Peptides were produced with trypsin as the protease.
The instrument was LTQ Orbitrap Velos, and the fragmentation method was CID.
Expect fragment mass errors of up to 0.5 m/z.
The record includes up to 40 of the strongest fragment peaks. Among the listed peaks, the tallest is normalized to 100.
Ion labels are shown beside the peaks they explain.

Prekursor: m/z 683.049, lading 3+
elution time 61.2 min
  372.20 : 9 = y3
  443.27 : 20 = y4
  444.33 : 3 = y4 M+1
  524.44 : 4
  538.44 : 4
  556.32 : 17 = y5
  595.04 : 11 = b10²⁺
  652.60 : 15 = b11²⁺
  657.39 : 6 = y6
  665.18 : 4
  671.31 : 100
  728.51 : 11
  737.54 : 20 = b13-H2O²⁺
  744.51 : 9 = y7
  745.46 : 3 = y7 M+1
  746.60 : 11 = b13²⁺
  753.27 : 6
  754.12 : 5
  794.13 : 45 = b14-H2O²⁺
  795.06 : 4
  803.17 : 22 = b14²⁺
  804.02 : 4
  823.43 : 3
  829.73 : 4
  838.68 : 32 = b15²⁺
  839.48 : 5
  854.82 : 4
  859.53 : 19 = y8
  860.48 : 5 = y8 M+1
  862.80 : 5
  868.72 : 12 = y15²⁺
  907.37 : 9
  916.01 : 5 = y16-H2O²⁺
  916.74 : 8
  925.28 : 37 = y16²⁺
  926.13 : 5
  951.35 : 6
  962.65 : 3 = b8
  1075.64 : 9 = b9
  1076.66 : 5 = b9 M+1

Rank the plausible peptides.
VVITEYKELIDSTIAPQK
ID confidence: 0.99

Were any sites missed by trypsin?
The peptide has 1, after K7.

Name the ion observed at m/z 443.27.
The signal at m/z 443.27 corresponds to y4, namely the last 4 residues (APQK), charge 1+.

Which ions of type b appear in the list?
b8, b9, b10, b11, b13, b14 and b15.

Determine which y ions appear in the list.
y3, y4, y5, y6, y7, y8, y15 and y16.